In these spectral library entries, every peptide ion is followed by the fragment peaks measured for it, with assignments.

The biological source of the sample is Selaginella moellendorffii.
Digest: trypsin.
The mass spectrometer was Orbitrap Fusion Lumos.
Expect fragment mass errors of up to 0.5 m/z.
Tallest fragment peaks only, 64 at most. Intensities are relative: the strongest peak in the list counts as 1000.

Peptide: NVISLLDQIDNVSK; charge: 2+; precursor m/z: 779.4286
[447.38, 128] <y4>
[509.46, 226] <b5-H2O>
[562.45, 327] <y5>
[563.46, 146] <y5 iso1>
[623.56, 138] <b6-NH3>
[640.65, 395] <b6>
[644.63, 126]
[673.34, 485] <y12++>
[675.60, 190] <y6>
[676.59, 119]
[681.09, 387]
[682.90, 140]
[683.84, 116]
[693.35, 129]
[738.86, 161]
[740.73, 130]
[742.53, 130]
[744.13, 142]
[746.18, 140]
[749.37, 117]
[750.53, 159]
[755.72, 216] <b7>
[757.74, 174]
[761.84, 303]
[762.67, 253]
[763.44, 132]
[764.47, 116]
[766.34, 179]
[767.41, 225]
[768.54, 198]
[770.87, 502] <prec-H2O++>
[771.67, 115]
[803.59, 171] <y7>
[817.81, 371]
[848.76, 167]
[867.97, 119]
[876.99, 171]
[883.63, 192] <b8>
[918.68, 1000] <y8>
[919.73, 340] <y8 iso1>
[933.92, 131]
[940.90, 140]
[996.78, 349] <b9>
[997.92, 212] <b9 iso1>
[998.83, 122]
[1031.68, 572] <y9>
[1032.73, 386] <y9 iso1>
[1066.78, 131]
[1067.73, 172]
[1111.84, 169] <b10>
[1112.85, 161]
[1144.99, 157]
[1145.87, 111]
[1179.78, 132]
[1180.79, 136]
[1225.96, 158] <b11>
[1231.88, 458] <y11>
[1232.95, 428] <y11 iso1>
[1233.84, 120]
[1324.93, 358] <b12>
[1325.90, 346] <b12 iso1>
[1345.01, 225] <y12>
[1345.99, 121] <y12 iso1>
[1346.99, 153]
Assignment confidence: high

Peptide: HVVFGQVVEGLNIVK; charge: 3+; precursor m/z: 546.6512
[227.32, 44]
[246.27, 31] <y2>
[329.38, 30]
[334.87, 34] <b6++>
[384.41, 313] <b7++>
[385.32, 101]
[387.14, 33]
[433.88, 911] <b8++>
[434.77, 64]
[436.50, 260] <y8++>
[439.24, 132]
[471.83, 35]
[473.41, 130] <y4>
[474.39, 42] <y4 iso1>
[486.27, 69]
[487.09, 38]
[490.18, 77]
[498.56, 596] <b9++>
[499.51, 61]
[513.07, 29]
[526.97, 172] <b10++>
[528.12, 54]
[529.32, 84]
[532.18, 33]
[534.81, 44]
[535.57, 71]
[538.01, 151]
[538.96, 62]
[540.78, 44]
[541.52, 30]
[583.46, 121] <b11++>
[584.22, 64]
[586.58, 83] <y5>
[587.51, 61]
[640.76, 57]
[643.54, 476] <y6>
[644.50, 233] <y6 iso1>
[668.52, 301] <b6>
[669.49, 108] <b6 iso1>
[672.94, 31]
[697.23, 368] <b13++>
[698.16, 115]
[725.79, 76]
[733.10, 46]
[738.12, 67]
[746.75, 1000] <b14++>
[747.70, 219]
[765.72, 42]
[766.62, 78]
[767.60, 451] <b7>
[768.62, 215] <b7 iso1>
[769.72, 51]
[772.63, 746] <y7>
[773.59, 294] <y7 iso1>
[774.75, 52]
[864.82, 88]
[865.67, 289]
[866.70, 159]
[867.71, 59]
[871.78, 276] <y8>
[872.81, 132] <y8 iso1>
[873.68, 37]
[877.75, 61]
[970.85, 37] <y9>
Assignment confidence: high